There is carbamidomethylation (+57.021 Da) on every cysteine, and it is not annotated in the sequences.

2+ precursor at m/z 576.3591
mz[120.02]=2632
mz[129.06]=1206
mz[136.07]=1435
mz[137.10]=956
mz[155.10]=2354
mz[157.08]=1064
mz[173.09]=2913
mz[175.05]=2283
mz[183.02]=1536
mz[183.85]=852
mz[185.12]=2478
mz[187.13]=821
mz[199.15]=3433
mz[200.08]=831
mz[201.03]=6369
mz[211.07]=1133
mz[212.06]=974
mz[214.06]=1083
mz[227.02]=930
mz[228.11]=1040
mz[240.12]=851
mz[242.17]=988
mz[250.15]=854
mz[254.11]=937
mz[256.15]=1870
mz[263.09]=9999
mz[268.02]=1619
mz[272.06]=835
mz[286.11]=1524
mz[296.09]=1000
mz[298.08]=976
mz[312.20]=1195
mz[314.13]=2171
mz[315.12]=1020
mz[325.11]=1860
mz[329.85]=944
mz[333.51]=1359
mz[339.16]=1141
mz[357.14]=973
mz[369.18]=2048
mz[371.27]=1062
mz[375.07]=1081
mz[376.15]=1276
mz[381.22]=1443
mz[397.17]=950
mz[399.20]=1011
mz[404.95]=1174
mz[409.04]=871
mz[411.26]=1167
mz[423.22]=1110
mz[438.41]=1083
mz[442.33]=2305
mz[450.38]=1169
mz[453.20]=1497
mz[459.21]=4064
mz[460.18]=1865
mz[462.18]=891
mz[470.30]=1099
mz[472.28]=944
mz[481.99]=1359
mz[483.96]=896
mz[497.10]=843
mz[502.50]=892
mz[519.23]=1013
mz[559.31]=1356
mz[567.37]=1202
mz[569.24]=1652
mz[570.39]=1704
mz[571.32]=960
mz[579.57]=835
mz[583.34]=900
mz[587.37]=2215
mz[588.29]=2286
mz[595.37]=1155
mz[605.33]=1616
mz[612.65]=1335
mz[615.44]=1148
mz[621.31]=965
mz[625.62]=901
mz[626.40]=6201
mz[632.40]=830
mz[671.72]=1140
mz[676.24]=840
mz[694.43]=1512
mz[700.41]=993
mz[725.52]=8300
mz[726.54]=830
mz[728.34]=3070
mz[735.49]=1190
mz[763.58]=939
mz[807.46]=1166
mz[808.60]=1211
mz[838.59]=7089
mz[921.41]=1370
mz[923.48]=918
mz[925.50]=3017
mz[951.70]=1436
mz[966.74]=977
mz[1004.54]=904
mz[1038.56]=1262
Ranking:
1. EAIIVGSIITK(+8) | firm, 99%
PTMs: a heavy SILAC label on K11
Formula: C46[13C]6H94N10[15N]2O16
Precursor error: -1.4 ppm
Matched intensity: 29%
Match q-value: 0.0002
Protein match: Bystin (BYSL, Q13895)
Position in protein: 304-314
Protein's organism: Homo sapiens
Neutral mass: 1150.704 Da
Residues whose order the peaks leave open: E1-A2, S7-I8
Labelled peaks: 155.10 [y1]; 256.15 [y2]; 369.18 [y3]; 626.40 [y6]; 725.52 [y7]; 838.59 [y8]; 951.70 [y9]; 201.03 [b2]; 314.13 [b3]; 583.34 [b6]; 183.02 [b2-18]; 296.09 [b3-18]; 173.09 [a2]; 286.11 [a3]; 399.20 [a4]; 567.37 [precursor-18(2+)]; 726.54 [y7 iso1]

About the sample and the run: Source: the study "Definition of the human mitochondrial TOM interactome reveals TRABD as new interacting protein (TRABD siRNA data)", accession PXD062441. The sample was taken from Homo sapiens. The study maps the human mitochondrial TOM complex interactome and identifies TRABD as a new interactor. In this dataset, HEK293 cells were treated with TRABD siRNA or non-targeting siRNA, SILAC labelled, and lysates were mixed to measure the effect of TRABD knockdown on the cellular proteome, in four biological replicates with a label switch. Sample conditions: strain: HEK293 Flp-In T-REx; material: whole cell lysate; medium: SILAC DMEM high glucose with 10% dialyzed FBS; time: 72 h after siRNA transfection; silac mix: TRABD siRNA versus non-targeting siRNA. Peptides were produced with trypsin as the protease. Peptides were fragmented with HCD and the spectra were recorded on Orbitrap Ascend. Fragment tolerance: 0.5 m/z.